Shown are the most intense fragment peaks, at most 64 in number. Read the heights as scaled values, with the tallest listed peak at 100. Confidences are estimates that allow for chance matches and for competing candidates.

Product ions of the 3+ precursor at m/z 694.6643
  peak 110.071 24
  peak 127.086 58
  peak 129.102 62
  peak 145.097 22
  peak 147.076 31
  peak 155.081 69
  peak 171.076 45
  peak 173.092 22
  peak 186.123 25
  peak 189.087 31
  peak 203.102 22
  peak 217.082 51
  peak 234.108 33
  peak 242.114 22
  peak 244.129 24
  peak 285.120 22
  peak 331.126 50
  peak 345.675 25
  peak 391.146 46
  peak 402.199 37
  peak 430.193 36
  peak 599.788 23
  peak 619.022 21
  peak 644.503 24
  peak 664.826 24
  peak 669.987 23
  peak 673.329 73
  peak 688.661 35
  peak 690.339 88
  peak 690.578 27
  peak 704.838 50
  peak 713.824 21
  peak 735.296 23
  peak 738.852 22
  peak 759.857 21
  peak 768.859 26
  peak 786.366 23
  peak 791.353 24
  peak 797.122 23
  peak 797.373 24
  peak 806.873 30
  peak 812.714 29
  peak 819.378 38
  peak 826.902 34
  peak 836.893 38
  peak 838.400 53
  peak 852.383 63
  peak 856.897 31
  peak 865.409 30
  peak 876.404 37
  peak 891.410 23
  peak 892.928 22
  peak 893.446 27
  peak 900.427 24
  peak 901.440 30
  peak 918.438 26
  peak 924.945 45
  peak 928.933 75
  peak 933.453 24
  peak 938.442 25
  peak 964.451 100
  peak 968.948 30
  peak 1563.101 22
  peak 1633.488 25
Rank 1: SENVIDRM(ox)KESSPSGSKSQ
Confidence: 0.90
Modifications: oxidation on M8
Calculated monoisotopic mass: 2080.9695 Da
Mass error: +0.7 ppm
Matched intensity: 32%
Bonds covered: 6 of 18
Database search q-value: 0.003
From protein: MICOS complex subunit MIC19 (CHCHD3, Q9NX63)
Species: Homo sapiens
Order taken from the database: S1-E2, I5-S12, P13-K17
Matched peaks: [(690.339, "y7"), (673.329, "precursor-CH4SO+++"), (852.383, "b16-NH3++"), (217.082, "b2"), (331.126, "b3"), (924.945, "b17++"), (402.199, "a4"), (430.193, "b4"), (688.661, "precursor-H2O+++"), (826.902, "y15++"), (234.108, "y2"), (147.076, "y1"), (189.087, "a2"), (345.675, "y7++"), (933.453, "y17++"), (797.373, "b7-NH3"), (173.092, "y3-NH3++"), (242.114, "int. PSG")]

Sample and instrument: Taxon: Homo sapiens. Sample conditions: extract: HLA-I bound peptides (immunoprecipitation). The spectra come from peptides that were not subjected to protease digestion. Tandem mass spectra were obtained on Orbitrap Fusion Lumos by means of HCD fragmentation.